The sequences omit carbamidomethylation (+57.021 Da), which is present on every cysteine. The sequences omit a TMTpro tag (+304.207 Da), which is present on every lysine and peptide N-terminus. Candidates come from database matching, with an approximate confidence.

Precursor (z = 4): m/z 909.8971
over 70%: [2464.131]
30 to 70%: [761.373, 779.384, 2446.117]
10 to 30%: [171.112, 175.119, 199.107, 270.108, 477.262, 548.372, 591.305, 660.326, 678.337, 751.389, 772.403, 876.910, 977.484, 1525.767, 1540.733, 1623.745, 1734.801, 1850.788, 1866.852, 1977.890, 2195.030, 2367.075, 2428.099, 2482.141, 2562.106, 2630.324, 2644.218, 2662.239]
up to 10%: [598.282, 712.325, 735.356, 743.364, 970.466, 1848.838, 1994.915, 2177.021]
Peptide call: GDGGSTPTPGDSLQNPDTSS[Phospho]EALS[Phospho]EPESQRR
How sure: very low, 25%
Competing matches: GDGGSTPTPGDSLQNPDTS[Phospho]SEALS[Phospho]EPESQRR, very low, 20%; GDGGSTPTPGDS[Phospho]LQNPDTSSEALS[Phospho]EPESQRR, very low, 15%; GDGGSTPTPGDSLQNPDT[Phospho]SSEALS[Phospho]EPESQRR, very low, 10%
The doubt is over which residue is modified.
Measured neutral mass: 3635.559 Da
Peak labels, taking the likeliest candidate: y1 (175.119), int PGD (270.108), b2 (477.262), b4 (591.305), int PGDSLQ (598.282), b5-18 (660.326), b5 (678.337), a6 (751.389), b6-18 (761.373), y6 (772.403), b6 (779.384), y8-98 (970.466), b8 (977.484), y16-98 (1850.788), y23-98 (2562.106)

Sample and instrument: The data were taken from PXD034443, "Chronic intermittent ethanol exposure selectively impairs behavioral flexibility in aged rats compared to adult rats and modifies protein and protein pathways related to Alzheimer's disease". Biological source: Rattus norvegicus. Experimental condition: material: hippocampus; time: aged (70 weeks old at start); extract: phosphopeptide enrichment; tmt mix: ethanol gavage and water gavage rats; fraction: 11. Digested with trypsin. Which instrument? Q Exactive HF.